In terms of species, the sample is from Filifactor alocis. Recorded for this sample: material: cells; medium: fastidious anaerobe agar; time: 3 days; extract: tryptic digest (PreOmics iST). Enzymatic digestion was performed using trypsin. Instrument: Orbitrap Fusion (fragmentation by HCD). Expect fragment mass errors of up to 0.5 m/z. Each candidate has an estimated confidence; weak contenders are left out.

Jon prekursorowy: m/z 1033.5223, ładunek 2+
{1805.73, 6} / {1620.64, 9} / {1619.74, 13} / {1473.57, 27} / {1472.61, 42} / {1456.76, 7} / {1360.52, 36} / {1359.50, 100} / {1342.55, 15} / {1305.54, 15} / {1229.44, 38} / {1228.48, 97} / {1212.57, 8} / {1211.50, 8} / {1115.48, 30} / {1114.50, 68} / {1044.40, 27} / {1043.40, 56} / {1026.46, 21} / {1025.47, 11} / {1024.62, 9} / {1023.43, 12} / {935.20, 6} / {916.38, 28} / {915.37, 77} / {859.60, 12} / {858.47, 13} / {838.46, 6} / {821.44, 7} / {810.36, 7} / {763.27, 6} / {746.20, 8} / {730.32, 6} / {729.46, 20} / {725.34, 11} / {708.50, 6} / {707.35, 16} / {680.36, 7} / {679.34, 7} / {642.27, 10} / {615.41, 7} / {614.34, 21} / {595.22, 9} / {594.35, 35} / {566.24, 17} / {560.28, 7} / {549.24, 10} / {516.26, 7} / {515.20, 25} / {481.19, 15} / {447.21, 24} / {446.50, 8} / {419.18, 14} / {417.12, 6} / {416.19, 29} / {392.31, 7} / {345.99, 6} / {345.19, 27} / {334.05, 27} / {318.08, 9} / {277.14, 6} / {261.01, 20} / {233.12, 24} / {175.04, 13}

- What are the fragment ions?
  175.04	y_1
233.12	a_2
261.01	b_2
318.08	b_3
345.19	y_3
416.19	y_4
417.12	y_4+i
419.18	a_4
447.21	b_4
515.20	y_5
516.26	y_5+i
566.24	a_5
594.35	b_5
595.22	b_5+i
614.34	y_6
615.41	y_6+i
679.34	a_6
707.35	b_6
708.50	b_6+i
729.46	y_7
730.32	y_7+i
838.46	b_7
858.47	y_8
915.37	y_9
916.38	y_9+i
935.20	b_8-NH3
1023.43	b_9
1026.46	y_10-NH3
1043.40	y_10
1044.40	y_10+i
1114.50	y_11
1115.48	y_11+i
1211.50	y_12-NH3
1228.48	y_12
1229.44	y_12+i
1342.55	y_13-NH3
1359.50	y_13
1360.52	y_13+i
1472.61	y_14
1473.57	y_14+i
1619.74	y_15
1620.64	y_15+i
1805.73	y_17

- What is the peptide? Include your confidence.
  1) IFGEFLMNAQGEDVVAGIR (0.99)

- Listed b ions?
  b2, b3, b4, b5, b6, b7 and b9.

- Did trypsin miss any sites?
  None.

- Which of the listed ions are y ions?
  y1, y3, y4, y5, y6, y7, y8, y9, y10, y11, y12, y13, y14, y15 and y17.

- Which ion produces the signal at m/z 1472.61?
  m/z 1472.61 represents y_14, namely the last 14 residues (LMNAQGEDVVAGIR), charge 1+.